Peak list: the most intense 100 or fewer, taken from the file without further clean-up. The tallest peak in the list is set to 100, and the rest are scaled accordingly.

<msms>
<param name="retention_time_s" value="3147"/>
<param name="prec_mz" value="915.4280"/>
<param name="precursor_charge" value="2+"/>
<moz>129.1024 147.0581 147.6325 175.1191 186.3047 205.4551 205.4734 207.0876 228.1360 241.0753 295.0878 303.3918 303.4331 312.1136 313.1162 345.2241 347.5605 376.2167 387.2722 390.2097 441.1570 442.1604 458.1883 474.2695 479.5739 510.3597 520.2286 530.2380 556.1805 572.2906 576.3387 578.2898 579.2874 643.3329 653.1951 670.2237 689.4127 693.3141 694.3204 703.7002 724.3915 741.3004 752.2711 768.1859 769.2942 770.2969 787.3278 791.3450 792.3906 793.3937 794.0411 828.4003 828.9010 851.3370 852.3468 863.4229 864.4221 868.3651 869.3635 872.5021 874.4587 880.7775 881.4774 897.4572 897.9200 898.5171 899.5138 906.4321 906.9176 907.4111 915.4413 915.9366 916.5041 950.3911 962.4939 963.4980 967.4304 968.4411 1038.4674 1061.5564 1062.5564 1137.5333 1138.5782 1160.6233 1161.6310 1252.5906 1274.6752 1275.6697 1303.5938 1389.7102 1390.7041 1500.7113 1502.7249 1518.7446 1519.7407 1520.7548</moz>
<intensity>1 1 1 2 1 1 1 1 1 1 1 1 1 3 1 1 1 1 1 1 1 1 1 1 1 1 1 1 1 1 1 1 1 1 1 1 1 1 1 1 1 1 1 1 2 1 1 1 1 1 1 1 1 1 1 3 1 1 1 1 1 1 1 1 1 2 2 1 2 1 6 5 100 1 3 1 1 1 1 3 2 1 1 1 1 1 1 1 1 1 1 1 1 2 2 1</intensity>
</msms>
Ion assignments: a_1 147.06, y_1 175.12, b_2 312.11, b_2 M+1 313.12, y_3 390.21, b_3 441.16, b_3 M+1 442.16, int. EDNV 458.19, b_4 556.18, y_5 578.29, b_5-NH3 653.20, b_5 670.22, y_6 693.31, y_6 M+1 694.32, a_6 741.30, b_6-NH3 752.27, b_6 769.29, b_6 M+1 770.30, y_7 792.39, y_7 M+1 793.39, y_15(2+) 828.40, y_15(2+) M+1 828.90, b_7-NH3 851.34, b_7-NH3 M+1 852.35, y_8 863.42, y_8 M+1 864.42, b_7 868.37, b_7 M+1 869.36, precursor-H2O(2+) 906.43, precursor-NH3(2+) 906.92, precursor-NH3(2+) M+1 907.41, b_8-NH3 950.39, y_9 962.49, y_9 M+1 963.50, b_8 967.43, b_8 M+1 968.44, b_9 1038.47, y_10 1061.56, y_10 M+1 1062.56, b_10 1137.53, y_11 1160.62, y_11 M+1 1161.63, y_12 1274.68, y_12 M+1 1275.67, y_13 1389.71, y_13 M+1 1390.70, y_14-H2O 1500.71, y_14 1518.74, y_14 M+1 1519.74, y_14 M+2 1520.75
Best match: C(+71.04)HEDNVVVAVDSTTNR (prob. 90%)
Mods: propionamide on C1
Formula: C73H120N24O29S
Monoisotopic mass: 1828.8374 Da
Error: +2.2 ppm
Explained intensity: 28%
Backbone bonds with an ion: 13 of 15
Species: Homo sapiens
Precursor neutral mass: 1828.841 Da

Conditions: The sample analysed here came from Homo sapiens. The sample: material: anti-Flag immunoprecipitate from whole-cell lysate; extract: Flag affinity pull-down, SDS-PAGE gel bands. The protease here was trypsin. Instrument and fragmentation method: Q Exactive HF, HCD.